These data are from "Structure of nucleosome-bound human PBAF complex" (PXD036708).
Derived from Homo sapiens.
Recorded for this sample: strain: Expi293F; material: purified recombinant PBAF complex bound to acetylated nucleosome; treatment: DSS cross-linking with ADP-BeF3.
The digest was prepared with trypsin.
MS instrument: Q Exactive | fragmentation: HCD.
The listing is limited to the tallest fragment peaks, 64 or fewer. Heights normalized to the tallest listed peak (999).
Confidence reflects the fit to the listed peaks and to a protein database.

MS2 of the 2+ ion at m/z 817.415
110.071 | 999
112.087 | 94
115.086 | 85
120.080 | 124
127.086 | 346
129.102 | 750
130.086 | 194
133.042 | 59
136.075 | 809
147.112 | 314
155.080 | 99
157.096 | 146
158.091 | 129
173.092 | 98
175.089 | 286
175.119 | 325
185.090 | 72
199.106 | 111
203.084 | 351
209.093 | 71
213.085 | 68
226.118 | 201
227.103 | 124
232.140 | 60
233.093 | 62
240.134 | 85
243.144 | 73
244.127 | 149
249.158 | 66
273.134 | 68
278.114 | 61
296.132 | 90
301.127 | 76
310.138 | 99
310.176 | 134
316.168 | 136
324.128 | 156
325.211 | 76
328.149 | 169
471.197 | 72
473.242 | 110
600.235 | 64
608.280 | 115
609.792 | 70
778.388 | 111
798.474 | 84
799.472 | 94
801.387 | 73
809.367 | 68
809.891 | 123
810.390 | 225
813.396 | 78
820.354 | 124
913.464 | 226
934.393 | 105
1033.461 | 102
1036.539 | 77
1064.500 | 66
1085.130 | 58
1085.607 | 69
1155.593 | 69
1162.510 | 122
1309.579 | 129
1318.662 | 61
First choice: AMIYNKPETIYYK
Certainty: 0.99
Modifications: none
Monoisotopic mass: 1632.8222 Da
Share of listed intensity explained: 38%
Species: Homo sapiens
Neutral mass: 1632.815 Da
Order taken from the database: A1-M2, N5-K6, P7-I10
Peak labels:
* 147.112 = y1
* 310.176 = y2
* 473.242 = y3
* 913.464 = y7
* 1155.593 = y9
* 1318.662 = y10
* 203.084 = b2
* 316.168 = b3
* 129.102 = y1-H2O
* 130.086 = y1-NH3
* 801.387 = b7-NH3
* 175.089 = a2
* 310.138 = internal PET-H2O
* 328.149 = internal PET
* 136.075 = imm Y